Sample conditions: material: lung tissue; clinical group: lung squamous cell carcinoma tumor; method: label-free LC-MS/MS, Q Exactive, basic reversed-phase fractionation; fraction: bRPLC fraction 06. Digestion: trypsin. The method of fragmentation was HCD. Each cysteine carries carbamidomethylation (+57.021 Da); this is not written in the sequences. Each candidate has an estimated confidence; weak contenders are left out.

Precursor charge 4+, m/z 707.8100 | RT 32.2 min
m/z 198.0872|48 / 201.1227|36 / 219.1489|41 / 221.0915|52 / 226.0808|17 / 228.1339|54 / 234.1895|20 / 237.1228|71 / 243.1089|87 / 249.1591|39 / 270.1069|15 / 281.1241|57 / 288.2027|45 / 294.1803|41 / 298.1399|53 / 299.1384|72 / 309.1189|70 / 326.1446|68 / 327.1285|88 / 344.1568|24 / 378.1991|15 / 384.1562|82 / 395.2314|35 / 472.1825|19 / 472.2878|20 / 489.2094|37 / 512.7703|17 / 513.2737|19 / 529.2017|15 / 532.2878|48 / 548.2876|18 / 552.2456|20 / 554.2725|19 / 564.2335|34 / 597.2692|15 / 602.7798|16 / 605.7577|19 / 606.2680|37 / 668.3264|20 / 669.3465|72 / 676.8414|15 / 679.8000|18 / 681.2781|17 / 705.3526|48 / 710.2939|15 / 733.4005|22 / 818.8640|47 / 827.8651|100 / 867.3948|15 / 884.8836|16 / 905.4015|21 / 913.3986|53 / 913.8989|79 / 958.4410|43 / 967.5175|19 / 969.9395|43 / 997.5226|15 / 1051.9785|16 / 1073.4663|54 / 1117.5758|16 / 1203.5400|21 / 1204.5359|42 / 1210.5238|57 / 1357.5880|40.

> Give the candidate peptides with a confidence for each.
[+43.0058]-QATYGYYLGNPAEFHDSSDHHTFK, probability 0.90

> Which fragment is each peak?
827.87,y14++
327.13,b3-NH3
243.11,b2
384.16,int(YGY)
913.90,y16++ iso1
669.35,y5
326.14,b3-H2O
1210.52,y10
1073.47,y9
298.14,int(PAE)
913.40,y16++
221.09,int(YG)
532.29,y4
818.86,y14-H2O++
969.94,y17++
958.44,y8
294.18,y2
1357.59,y11
489.21,b4-H2O
395.23,y3
344.16,b3
552.25,y14+++
226.08,b2-NH3
884.88,y15++
529.20,int(EFHD)
378.20,y3-NH3

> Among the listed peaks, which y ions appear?
y2, y3, y4, y5, y8, y9, y10, y11, y14, y15, y16 and y17.

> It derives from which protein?
Reticulocalbin-1 (RCN1, Q15293), residues 142 to 165.

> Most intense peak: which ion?
The signal at m/z 827.8651 is annotated y14++: the last 14 residues (PAEFHDSSDHHTFK), charge 2+.